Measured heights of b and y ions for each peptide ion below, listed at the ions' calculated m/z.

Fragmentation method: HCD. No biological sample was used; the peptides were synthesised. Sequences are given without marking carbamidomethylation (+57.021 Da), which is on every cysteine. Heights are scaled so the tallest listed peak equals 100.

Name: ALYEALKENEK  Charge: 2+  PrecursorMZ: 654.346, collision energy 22
147.113 12 y1
185.128 18 b2
276.155 4 y2
348.192 12 b3
390.198 9 y3
477.234 11 b4
480.753 9 y8^2+
519.241 17 y4
548.271 15 b5
562.285 100 y9^2+
581.293 2 b10^2+
618.827 14 y10^2+
647.336 26 y5
661.356 15 b6
760.420 19 y6
789.451 3 b7
831.457 24 y7
918.493 6 b8
960.500 20 y8
1032.536 3 b9
1123.563 19 y9
1161.579 11 b10

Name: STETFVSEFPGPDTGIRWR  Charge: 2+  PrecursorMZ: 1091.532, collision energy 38
175.119 56 y1
189.087 42 b2
318.130 25 b3
361.198 24 y2
419.177 60 b4
566.246 17 b5
577.807 63 y10^2+
651.341 28 y11^2+
788.453 100 y6
932.971 17 y16^2+
1154.607 25 y10

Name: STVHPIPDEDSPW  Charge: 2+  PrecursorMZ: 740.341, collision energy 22
205.097 11 y1
302.150 100 y2
389.182 9 y3
425.214 4 b4
589.770 5 b11^2+
635.351 18 b6
638.296 15 b12^2+
845.331 11 y7
847.431 2 b8
976.473 3 b9
1055.468 2 y9
1091.500 7 b10
1178.532 72 b11